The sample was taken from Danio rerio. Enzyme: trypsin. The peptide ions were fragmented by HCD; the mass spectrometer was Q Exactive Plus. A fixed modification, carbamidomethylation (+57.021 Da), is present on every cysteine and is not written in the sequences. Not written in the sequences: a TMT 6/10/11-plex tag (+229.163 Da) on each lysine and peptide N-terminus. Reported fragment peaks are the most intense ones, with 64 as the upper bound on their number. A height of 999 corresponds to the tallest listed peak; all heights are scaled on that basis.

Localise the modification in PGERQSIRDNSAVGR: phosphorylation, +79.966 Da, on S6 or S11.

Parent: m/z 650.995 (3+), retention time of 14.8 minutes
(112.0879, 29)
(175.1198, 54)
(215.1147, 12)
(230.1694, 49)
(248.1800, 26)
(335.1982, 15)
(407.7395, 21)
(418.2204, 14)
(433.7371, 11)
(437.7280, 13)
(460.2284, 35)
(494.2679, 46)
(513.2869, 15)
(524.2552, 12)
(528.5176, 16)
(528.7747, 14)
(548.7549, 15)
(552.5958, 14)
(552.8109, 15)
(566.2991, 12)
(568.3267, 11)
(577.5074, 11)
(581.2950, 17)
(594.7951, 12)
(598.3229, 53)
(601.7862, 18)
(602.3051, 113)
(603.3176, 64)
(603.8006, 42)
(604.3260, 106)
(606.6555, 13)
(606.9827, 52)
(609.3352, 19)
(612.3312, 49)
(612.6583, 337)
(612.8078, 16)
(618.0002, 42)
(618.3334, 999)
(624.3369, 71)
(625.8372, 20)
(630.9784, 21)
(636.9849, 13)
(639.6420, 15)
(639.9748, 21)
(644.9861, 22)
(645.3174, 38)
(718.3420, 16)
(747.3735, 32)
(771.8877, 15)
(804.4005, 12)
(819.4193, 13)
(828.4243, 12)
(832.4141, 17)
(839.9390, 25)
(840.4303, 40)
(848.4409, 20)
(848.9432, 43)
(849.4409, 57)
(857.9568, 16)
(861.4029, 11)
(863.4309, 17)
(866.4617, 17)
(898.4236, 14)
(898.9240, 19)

Checked against y9++ at 494.2679, y6 at 603.3176 and y7 at 718.3420: S6 fits, no fit for S11. Position of the modification: S6. Written out: PGERQS(+79.97)IRDNSAVGR.

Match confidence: 99%
Ions assigned: 112.0879: immonium R-NH3 | 175.1198: y1 | 215.1147: y2-NH3 | 230.1694: whole tag | 335.1982: b4++ | 433.7371: b6-H3PO4++ | 437.7280: y8++ | 494.2679: y9++ | 513.2869: b3 | 528.7747: y10-H3PO4++ | 568.3267: b8-H3PO4++ | 603.3176: y6 | 618.3334: precursor-H3PO4+++ | 625.8372: b9-H3PO4++ | 644.9861: precursor-H2O+++ | 645.3174: precursor-NH3+++ | 718.3420: y7 | 839.9390: b14-H3PO4++ | 866.4617: b6-H3PO4